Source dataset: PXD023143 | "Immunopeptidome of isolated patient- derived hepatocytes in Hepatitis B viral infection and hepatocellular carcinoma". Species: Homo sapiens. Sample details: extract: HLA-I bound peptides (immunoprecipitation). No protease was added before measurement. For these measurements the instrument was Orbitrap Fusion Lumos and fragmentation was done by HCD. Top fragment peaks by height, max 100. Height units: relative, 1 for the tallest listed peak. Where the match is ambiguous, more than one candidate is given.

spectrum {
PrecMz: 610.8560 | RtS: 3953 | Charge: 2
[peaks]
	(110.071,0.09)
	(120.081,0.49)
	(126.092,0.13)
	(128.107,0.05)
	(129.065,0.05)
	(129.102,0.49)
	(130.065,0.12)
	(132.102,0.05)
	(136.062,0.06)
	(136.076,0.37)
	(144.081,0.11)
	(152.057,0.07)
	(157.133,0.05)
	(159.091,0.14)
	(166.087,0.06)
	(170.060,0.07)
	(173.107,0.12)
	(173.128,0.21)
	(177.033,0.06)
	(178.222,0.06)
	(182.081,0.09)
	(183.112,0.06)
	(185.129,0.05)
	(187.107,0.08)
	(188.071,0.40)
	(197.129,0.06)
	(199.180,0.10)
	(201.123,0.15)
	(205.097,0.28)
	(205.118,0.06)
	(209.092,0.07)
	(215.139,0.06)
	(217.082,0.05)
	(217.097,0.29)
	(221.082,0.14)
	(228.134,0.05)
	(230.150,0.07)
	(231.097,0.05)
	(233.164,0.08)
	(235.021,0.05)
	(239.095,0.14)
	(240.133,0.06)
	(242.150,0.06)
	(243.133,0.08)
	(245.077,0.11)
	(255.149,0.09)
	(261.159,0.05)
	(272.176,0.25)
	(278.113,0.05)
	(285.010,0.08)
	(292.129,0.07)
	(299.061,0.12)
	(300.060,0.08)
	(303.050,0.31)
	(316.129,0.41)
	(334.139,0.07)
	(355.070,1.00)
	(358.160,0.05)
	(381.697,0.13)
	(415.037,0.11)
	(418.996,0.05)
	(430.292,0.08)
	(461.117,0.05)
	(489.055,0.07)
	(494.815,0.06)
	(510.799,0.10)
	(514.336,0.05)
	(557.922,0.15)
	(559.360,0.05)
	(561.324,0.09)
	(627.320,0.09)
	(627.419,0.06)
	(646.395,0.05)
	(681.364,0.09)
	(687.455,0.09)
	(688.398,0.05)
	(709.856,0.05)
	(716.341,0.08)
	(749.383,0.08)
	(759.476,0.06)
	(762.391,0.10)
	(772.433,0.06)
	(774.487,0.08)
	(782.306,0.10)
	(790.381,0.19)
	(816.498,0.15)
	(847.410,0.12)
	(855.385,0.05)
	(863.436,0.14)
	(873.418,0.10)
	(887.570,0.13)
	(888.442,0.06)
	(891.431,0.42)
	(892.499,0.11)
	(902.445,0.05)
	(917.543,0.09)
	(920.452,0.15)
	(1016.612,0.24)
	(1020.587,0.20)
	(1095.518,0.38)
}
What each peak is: 205.10: y1 +W | 334.14: y2 +E | 892.50: y7 | 1020.59: y8 +K | 510.80: y8^2 | 561.32: y9^2 +T | 201.12: b2 +VT | 514.34: b5 +KGK | 627.42: b6 +I | 774.49: b7 +F | 887.57: b8 +I | 1016.61: b9 +E | 316.13: y2-H2O | 183.11: b2-H2O | 173.13: a2 | 120.08: imm F | 159.09: imm W
Candidate peptides:
* VTKGKIFIEW, 0.99
Precursor mass error: +0.8 ppm
Share of listed intensity explained: 22%
Bonds covered: 8 of 9
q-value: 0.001
Stretches of unproven order: G4-K5